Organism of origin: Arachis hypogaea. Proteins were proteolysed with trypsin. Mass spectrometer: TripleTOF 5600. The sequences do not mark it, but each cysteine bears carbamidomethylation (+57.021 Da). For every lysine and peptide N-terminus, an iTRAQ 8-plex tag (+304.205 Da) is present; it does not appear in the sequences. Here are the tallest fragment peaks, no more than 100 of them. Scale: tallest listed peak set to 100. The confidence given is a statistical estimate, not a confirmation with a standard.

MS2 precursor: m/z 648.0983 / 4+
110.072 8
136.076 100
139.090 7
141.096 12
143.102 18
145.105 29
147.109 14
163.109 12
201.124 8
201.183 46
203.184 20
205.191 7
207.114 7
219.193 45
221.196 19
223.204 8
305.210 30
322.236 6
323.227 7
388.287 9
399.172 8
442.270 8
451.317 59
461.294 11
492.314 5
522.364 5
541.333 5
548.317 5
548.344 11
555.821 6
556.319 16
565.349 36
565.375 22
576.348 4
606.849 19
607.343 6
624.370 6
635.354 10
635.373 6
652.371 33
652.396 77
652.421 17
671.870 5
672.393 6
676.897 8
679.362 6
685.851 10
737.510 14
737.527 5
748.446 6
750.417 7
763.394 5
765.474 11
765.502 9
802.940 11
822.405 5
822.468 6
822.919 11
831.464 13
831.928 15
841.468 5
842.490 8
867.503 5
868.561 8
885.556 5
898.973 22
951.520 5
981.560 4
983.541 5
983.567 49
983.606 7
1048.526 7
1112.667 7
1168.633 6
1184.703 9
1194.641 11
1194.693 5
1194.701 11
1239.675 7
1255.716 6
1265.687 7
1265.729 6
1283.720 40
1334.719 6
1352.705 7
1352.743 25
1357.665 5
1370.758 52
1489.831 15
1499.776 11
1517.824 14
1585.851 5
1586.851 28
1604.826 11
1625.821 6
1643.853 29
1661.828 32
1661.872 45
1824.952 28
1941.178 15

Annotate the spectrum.
imm Y (136.076), internal-LS (201.124), whole tag (305.210), y1 (451.317), y2-NH3 (548.344), b4++ (556.319), b5++ (606.849), y3-NH3 (635.373), y3 (652.396), b1 (737.510), y4-NH3 (748.446), b8-H2O++ (750.417), y4 (765.474), b9++ (802.940), b10-NH3++ (822.919), b2 (868.561), b3 (983.567), b5-H2O (1194.693), b6-H2O (1265.729), b6 (1283.720), b7-H2O (1352.743), b7 (1370.758), a8 (1489.831), b8 (1517.824), b9-H2O (1586.851), b9 (1604.826), b10-H2O (1643.853), b10 (1661.872), b11 (1824.952)

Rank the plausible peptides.
1) KMDQTASFSGYLSNK: 99%

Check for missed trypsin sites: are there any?
The chain stayed uncut after K1, which makes 1.